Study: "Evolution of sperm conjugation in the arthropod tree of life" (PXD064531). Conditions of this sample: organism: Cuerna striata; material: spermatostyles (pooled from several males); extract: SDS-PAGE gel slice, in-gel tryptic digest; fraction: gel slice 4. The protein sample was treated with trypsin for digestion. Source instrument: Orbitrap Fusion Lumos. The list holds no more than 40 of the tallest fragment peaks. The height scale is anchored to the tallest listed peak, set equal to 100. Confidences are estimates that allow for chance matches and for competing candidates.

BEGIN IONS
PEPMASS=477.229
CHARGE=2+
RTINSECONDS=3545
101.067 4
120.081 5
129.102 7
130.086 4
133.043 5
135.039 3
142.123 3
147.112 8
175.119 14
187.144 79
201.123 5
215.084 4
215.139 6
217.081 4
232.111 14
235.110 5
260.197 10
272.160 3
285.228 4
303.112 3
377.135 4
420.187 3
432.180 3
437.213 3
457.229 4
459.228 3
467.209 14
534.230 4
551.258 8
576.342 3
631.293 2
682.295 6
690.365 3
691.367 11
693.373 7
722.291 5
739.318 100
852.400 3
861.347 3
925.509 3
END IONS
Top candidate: TIGMNFDR, probability 99%
Modifications: none
Calculated mass: 952.4437 Da
Share of listed intensity explained: 63%
Protein: Cytochrome c oxidase subunit 1 (COI, A0A1W5RZT8)
Annotation: 120.08 imm. F, 175.12 y1+, 187.14 a2+, 215.14 b2+, 272.16 b3+, 303.11 internal-GMN, 420.19 y3-NH3+, 437.21 y3+, 534.23 y4-NH3+, 551.26 y4+, 682.30 y5+, 722.29 y6-NH3+, 739.32 y6+, 852.40 y7+